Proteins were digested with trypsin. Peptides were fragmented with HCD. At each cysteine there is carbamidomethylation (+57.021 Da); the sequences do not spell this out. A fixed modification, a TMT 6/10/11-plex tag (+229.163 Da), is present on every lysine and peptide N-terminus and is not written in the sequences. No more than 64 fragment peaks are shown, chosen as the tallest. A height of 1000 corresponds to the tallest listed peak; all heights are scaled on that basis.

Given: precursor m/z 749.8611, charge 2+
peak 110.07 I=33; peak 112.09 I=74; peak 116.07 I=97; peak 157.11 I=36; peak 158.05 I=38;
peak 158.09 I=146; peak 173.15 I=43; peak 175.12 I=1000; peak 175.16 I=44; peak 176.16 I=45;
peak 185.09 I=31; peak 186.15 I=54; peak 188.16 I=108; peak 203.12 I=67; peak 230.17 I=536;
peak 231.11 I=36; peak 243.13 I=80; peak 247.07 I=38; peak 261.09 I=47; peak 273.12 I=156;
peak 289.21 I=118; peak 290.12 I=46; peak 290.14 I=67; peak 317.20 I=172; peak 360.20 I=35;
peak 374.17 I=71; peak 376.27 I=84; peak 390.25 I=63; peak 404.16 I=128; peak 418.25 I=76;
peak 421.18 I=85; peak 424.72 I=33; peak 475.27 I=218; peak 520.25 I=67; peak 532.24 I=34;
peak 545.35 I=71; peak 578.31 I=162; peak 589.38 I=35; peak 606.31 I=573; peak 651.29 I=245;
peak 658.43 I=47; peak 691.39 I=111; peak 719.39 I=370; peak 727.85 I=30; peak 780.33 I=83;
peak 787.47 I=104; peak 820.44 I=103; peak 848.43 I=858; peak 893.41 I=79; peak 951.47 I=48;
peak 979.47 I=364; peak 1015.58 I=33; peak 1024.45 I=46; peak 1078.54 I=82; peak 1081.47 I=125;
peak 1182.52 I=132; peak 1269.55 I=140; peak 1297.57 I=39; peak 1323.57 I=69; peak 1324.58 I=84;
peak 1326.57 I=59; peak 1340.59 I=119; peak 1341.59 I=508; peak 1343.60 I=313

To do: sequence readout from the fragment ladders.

The precursor at m/z 749.8611 with charge 2+ has a neutral mass of 1497.708 Da.

Beginning at water plus a proton (19.018), read the y ions from the C-terminus:
y1 175.12: +156.10 = R
y2 290.14: +115.02 = D
y3 421.18: +131.04 = M
y4 520.25: +99.07 = V
y5 651.29: +131.04 = M
y6 780.33: +129.04 = E
y7 893.41: +113.08 = L/I
y8 1024.45: +131.04 = M
y9 1081.47: +57.02 = G
y10 1182.52: +101.05 = T
Step from the final y ion to the whole peptide (MH+): 316.19 = S with the terminal +229.16

Reading the b ions from the N-terminus, with a proton (1.007) as the start:
b1 317.20: +316.19 = S with the terminal +229.16
b2 418.25: +101.05 = T
b3 475.27: +57.02 = G
b4 606.31: +131.04 = M
b5 719.39: +113.08 = L/I
b6 848.43: +129.04 = E
b7 979.47: +131.04 = M
b8 1078.54: +99.07 = V
Gap between the last b ion and the whole peptide (MH+, less water): 402.16 = an unassigned stretch

The matching sequence is STGMIEMVMDR, which has a calculated mass of 1497.719 Da. The mass differences alone cannot distinguish L from I.

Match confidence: high, 99%
Explained peaks: {"175.12": "y1", "290.14": "y2", "421.18": "y3", "520.25": "y4", "651.29": "y5", "780.33": "y6", "893.41": "y7", "1024.45": "y8", "1081.47": "y9", "1182.52": "y10", "317.20": "b1", "418.25": "b2", "475.27": "b3", "606.31": "b4", "719.39": "b5", "848.43": "b6", "979.47": "b7", "1078.54": "b8", "157.11": "y1-H2O", "158.09": "y1-NH3", "273.12": "y2-NH3", "404.16": "y3-NH3", "532.24": "y9-H2O(2+)", "289.21": "a1", "390.25": "a2", "578.31": "a4", "691.39": "a5", "820.44": "a6", "951.47": "a7", "203.12": "internal MV-CO", "231.11": "internal MV", "243.13": "internal IE", "247.07": "internal MD", "261.09": "internal EM", "290.12": "internal TGM", "374.17": "internal MIE", "112.09": "R-NH3 immonium", "230.17": "tag ion"}